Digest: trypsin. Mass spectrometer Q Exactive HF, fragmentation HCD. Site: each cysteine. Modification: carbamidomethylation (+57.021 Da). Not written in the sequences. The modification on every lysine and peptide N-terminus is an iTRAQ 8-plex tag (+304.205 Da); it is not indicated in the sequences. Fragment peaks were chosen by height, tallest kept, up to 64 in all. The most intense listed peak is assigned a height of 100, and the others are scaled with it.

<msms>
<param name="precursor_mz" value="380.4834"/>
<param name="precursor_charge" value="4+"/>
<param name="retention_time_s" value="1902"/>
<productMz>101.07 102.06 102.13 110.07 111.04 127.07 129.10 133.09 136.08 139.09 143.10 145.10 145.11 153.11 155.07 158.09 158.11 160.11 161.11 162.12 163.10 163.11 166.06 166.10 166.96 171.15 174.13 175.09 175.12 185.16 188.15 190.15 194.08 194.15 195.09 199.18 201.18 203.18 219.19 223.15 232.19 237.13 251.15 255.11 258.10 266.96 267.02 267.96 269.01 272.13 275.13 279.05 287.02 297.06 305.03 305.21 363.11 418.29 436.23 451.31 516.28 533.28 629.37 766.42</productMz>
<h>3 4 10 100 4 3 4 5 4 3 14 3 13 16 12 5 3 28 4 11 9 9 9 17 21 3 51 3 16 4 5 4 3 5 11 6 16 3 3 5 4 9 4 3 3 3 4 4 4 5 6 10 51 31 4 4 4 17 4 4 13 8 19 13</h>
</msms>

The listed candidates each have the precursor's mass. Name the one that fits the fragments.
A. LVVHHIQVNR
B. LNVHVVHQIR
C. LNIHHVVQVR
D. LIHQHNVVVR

Candidate A.

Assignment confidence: confident
Annotated peaks:
101.07,immonium Q
110.07,immonium H
158.09,y_1-NH3
175.12,y_1
272.13,y_2-NH3
305.21,cleaved tag
418.29,b_1
516.28,y_4
629.37,y_5
766.42,y_6